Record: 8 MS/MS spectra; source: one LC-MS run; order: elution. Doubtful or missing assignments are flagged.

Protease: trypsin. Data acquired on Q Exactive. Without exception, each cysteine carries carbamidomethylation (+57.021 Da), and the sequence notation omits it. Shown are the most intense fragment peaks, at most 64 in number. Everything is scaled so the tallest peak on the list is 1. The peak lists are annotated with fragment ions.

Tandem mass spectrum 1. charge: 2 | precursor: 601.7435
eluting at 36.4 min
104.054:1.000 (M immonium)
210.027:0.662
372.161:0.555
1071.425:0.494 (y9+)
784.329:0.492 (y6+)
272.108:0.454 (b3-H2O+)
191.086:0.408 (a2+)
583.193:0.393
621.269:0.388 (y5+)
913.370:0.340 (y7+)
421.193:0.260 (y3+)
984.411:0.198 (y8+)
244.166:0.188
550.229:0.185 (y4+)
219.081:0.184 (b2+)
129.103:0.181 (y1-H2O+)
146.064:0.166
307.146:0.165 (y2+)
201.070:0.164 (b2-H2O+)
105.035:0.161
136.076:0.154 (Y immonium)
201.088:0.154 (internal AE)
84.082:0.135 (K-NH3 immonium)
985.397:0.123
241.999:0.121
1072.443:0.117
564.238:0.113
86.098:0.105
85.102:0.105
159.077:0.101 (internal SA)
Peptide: MSAEYAENCK (99%)
PTMs: only the fixed ones | Calculated monoisotopic mass: 1201.4744 Da | Precursor error: -1.6 ppm | Matched intensity: 66%

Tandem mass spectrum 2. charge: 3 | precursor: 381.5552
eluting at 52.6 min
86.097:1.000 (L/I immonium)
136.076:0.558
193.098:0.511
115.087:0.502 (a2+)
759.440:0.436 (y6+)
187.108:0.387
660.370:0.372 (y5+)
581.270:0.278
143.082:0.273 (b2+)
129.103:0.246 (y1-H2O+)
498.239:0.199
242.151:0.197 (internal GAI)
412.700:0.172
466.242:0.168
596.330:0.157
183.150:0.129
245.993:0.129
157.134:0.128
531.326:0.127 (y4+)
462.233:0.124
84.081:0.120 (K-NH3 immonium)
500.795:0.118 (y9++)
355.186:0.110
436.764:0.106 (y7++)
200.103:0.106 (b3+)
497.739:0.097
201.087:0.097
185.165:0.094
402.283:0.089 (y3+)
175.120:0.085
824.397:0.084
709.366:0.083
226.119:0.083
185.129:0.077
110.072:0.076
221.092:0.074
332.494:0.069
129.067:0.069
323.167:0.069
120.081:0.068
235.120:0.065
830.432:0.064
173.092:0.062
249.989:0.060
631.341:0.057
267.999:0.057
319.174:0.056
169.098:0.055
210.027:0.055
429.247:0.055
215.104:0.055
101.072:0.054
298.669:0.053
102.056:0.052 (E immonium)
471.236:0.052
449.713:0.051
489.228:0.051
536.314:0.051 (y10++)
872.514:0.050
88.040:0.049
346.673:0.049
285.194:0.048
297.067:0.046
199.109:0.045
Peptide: AAGAIVEEVRK (99%)
PTMs: none | Calculated monoisotopic mass: 1141.6455 Da | Precursor error: -1.5 ppm | Matched intensity: 41%
Another precursor seems to contribute: GYVDKDFSGR (3+), giving 175.120 -> y1+, 221.092 -> b2+, 319.174 -> y3+, 466.242 -> y4+, 581.270 -> y5+, 709.366 -> y6+, 824.397 -> y7+

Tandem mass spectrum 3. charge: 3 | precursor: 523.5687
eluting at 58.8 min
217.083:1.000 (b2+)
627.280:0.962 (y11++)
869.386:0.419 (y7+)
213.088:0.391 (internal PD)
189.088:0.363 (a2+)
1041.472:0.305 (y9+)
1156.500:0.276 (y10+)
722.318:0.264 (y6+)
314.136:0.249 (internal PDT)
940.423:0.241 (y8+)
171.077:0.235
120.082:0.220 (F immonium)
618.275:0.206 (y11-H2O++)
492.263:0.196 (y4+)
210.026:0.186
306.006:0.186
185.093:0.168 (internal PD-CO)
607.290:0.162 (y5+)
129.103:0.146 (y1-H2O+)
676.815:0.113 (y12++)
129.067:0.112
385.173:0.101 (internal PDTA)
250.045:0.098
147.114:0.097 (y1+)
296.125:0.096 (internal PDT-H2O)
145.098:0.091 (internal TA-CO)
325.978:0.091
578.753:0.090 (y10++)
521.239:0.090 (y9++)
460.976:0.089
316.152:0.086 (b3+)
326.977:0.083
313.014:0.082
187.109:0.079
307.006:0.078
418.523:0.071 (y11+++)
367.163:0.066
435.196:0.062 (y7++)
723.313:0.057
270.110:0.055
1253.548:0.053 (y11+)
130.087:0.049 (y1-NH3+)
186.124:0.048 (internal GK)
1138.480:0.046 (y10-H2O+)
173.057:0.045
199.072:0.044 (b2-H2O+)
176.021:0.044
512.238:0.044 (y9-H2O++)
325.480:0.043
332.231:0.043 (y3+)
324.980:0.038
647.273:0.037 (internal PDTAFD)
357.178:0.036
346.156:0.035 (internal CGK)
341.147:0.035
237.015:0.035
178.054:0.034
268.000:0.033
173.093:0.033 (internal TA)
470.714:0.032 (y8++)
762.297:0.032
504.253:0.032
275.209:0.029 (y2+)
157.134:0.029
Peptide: TDVPDTAFDDCGKK (99%)
PTMs: only the fixed ones | Calculated monoisotopic mass: 1567.6824 Da | Precursor error: +1.2 ppm | Matched intensity: 78%

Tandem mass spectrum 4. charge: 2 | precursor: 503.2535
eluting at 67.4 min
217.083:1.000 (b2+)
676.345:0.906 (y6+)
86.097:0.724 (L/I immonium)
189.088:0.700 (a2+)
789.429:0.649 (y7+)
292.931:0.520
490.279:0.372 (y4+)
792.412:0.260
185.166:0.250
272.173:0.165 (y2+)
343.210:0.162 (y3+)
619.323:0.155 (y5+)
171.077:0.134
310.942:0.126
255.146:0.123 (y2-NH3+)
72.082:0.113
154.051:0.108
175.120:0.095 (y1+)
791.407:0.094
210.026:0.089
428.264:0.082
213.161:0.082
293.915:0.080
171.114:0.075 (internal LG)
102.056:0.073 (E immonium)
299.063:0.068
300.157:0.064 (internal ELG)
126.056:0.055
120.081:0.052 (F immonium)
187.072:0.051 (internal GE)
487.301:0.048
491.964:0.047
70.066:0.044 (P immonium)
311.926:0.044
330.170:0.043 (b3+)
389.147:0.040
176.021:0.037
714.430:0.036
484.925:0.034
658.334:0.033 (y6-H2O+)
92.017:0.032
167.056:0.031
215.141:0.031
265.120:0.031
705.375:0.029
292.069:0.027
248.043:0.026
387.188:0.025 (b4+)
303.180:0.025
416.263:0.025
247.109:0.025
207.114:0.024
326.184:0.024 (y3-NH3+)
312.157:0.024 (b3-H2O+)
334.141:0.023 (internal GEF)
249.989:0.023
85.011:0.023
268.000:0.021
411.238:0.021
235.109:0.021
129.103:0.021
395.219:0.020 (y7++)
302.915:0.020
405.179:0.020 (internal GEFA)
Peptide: SELGEFAPR (99%)
PTMs: none | Calculated monoisotopic mass: 1004.4927 Da | Precursor error: -0.3 ppm | Matched intensity: 67%
Another precursor seems to contribute: EYNLALGAR (2+), giving 303.180 -> y3+, 416.263 -> y4+, 487.301 -> y5+, 714.430 -> y7+

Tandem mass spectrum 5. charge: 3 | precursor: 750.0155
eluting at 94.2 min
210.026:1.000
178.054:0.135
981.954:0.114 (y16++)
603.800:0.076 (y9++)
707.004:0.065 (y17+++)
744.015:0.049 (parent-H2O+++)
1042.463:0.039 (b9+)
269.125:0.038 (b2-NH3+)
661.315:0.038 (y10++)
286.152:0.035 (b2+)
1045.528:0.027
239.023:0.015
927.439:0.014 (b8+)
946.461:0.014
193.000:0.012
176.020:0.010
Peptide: ERPVAVCDDISCWSQNRR (60%); else other (40%)

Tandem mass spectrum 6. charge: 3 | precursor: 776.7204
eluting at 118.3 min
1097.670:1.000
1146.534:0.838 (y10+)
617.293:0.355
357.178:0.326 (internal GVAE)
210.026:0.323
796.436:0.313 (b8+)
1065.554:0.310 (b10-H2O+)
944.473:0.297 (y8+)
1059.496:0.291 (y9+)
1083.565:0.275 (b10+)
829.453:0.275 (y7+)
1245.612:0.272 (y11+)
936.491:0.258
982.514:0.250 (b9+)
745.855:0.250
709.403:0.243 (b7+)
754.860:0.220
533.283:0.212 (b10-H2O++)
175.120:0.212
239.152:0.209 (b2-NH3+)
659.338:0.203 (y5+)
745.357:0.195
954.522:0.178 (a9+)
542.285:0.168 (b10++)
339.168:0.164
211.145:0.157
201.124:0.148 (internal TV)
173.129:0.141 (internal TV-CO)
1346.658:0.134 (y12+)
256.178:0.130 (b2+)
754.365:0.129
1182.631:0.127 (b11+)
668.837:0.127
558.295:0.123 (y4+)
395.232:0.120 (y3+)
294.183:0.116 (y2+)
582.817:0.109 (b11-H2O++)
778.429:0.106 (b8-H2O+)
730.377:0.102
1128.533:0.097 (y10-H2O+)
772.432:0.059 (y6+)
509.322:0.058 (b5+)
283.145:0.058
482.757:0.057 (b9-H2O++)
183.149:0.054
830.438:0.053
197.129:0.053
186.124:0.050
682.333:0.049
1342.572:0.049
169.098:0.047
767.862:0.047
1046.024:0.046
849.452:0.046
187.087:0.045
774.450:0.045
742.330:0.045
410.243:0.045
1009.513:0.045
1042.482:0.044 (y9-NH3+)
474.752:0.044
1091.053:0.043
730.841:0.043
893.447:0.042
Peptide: VRPGVAESWTVSDDGLTYTFK (99%)
PTMs: none | Calculated monoisotopic mass: 2327.1434 Da | Precursor error: -1.7 ppm | Matched intensity: 58%

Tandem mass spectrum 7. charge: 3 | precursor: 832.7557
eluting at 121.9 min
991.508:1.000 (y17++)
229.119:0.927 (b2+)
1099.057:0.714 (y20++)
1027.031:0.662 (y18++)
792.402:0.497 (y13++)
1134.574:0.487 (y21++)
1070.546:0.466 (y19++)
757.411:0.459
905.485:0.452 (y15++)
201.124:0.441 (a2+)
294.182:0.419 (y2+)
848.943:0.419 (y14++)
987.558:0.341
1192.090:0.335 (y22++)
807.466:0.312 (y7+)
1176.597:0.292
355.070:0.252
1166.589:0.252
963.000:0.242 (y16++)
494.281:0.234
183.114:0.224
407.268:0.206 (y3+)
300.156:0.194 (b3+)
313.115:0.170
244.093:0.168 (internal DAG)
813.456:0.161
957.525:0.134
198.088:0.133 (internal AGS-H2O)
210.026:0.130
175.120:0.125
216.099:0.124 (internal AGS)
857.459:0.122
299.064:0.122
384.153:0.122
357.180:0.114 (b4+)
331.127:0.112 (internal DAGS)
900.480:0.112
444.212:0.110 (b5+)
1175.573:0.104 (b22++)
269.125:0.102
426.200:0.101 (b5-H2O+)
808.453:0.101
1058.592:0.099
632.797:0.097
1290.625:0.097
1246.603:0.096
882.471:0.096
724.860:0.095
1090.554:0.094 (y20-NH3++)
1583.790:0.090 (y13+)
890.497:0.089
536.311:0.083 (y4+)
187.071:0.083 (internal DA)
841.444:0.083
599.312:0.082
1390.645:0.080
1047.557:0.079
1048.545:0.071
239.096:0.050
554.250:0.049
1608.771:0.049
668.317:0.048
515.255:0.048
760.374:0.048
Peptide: LDAGSAGDLITCRPFDASLELFK (99%)
PTMs: only the fixed ones | Calculated monoisotopic mass: 2495.2366 Da | Precursor error: +3.5 ppm | Matched intensity: 65%
Another precursor seems to contribute: RVDLDTLSFEFGSASIPEAEIAK (3+), giving 757.411 -> y7+, 813.456 -> b7+, 900.480 -> b8+, 957.525 -> y9+, 1047.557 -> b9+, 1176.597 -> b10+

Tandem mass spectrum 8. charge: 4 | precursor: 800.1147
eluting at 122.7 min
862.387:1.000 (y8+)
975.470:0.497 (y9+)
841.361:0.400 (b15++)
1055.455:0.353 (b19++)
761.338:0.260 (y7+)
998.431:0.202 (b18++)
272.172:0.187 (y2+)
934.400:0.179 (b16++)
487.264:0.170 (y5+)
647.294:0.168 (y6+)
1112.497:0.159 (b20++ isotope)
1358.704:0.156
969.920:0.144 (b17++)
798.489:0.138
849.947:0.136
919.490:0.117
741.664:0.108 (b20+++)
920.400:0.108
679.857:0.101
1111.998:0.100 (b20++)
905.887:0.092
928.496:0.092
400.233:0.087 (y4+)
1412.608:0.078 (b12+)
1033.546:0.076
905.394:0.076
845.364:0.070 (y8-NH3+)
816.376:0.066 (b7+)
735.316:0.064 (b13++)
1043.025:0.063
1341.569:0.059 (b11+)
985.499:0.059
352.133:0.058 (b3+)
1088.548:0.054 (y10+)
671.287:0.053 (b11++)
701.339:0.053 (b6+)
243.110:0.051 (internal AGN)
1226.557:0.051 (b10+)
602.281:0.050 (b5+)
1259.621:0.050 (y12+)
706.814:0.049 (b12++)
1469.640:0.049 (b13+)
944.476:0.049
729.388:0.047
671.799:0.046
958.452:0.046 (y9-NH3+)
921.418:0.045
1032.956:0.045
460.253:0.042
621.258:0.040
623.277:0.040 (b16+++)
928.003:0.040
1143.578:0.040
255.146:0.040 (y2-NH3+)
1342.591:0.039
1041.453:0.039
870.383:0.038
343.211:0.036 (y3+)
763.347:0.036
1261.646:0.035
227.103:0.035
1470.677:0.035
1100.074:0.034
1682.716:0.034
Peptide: MGYLHVDCHLDAGPDWAGNLITNCSGAPR (99%)
PTMs: only the fixed ones | Calculated monoisotopic mass: 3196.4277 Da | Precursor error: +0.6 ppm | Matched intensity: 72%